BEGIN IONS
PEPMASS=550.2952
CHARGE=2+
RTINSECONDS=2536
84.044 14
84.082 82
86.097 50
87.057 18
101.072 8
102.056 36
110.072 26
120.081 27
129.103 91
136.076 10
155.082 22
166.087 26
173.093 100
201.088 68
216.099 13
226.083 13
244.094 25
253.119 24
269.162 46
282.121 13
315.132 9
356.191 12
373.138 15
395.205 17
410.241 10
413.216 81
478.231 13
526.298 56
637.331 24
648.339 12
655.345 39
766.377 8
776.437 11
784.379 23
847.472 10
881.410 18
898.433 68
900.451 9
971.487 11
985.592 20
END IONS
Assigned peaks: 84.08 = imm K-NH3, 120.08 = imm F, 166.09 = y1+, 253.12 = y2+, 478.23 = b4+, 971.49 = y9+, 776.44 = b7+, 136.08 = imm Y, 847.47 = b8+, 900.45 = y8+
Matches:
- KAYDKAVASF (probable, 90%)
Mods: none
Chemical formula: C51H78N12O15
Theoretical neutral mass: 1098.5710 Da
Precursor mass error: +4.4 ppm
Share of listed intensity explained: 19%
Bonds covered: 6 of 9
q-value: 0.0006
Protein match: Survival motor neuron protein (SMN1, Q16637)
Protein positions: 41-50
Measured neutral mass: 1098.576 Da
Residues whose order the peaks leave open: Y3-D4, K5-V7
Another precursor seems to contribute: AENEEIGSHI (2+, m/z 549.76): 201.09 = b2+, 269.16 = y2+, 315.13 = b3+, 413.22 = y4+, 526.30 = y5+, 655.35 = y6+, 898.43 = y8+

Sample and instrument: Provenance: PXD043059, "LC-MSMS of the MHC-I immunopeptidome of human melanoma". In terms of species, the sample is from Homo sapiens. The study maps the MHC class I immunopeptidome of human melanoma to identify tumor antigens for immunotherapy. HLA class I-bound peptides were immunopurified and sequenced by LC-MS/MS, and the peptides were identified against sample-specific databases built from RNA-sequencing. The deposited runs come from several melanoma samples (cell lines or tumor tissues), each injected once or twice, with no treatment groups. Recorded for this sample: extract: MHC class I immunoprecipitated peptides. The peptides were analyzed without enzymatic digestion. The spectra were recorded on orbitrap.